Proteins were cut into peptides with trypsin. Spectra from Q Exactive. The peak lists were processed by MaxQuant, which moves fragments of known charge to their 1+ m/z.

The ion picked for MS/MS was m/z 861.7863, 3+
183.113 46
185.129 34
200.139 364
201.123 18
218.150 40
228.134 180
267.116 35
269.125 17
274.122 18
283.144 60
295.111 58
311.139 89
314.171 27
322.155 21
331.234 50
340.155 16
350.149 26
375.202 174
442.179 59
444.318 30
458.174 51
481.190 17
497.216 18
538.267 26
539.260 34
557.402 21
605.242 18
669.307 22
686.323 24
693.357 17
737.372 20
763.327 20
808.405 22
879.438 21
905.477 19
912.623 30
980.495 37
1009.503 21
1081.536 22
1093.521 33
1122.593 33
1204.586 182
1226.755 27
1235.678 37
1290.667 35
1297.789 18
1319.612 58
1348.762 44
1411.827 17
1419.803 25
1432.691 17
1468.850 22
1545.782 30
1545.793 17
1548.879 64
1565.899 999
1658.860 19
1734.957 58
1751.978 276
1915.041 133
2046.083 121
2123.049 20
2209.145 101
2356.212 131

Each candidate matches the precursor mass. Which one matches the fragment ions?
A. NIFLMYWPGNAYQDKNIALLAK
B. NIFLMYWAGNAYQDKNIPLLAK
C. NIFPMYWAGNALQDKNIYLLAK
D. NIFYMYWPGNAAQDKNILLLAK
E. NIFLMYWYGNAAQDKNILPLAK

D. Count of matched b and y ions: 7 for A, 7 for B, 7 for C, 19 for D and 6 for E.

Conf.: near certain, 99%
Ions assigned: 218.150 y2; 331.234 y3; 444.318 y4; 557.402 y5; 912.623 y8; 1226.755 y11; 1297.789 y12; 1411.827 y13; 1468.850 y14; 1565.899 y15; 1751.978 y16; 1915.041 y17; 2046.083 y18; 2209.145 y19; 2356.212 y20; 228.134 b2; 375.202 b3; 538.267 b4; 669.307 b5; 201.123 y2-NH3; 1548.879 y15-NH3; 1734.957 y16-NH3; 200.139 a2; 185.129 LA internal; 267.116 YM-CO internal; 269.125 PGN internal; 283.144 FY-CO internal; 295.111 YM internal; 311.139 FY internal; 322.155 YW-CO internal; 350.149 YW internal; 442.179 FYM internal; 458.174 YMY internal; 481.190 MYW internal; 539.260 PGNAAQ internal; 605.242 FYMY internal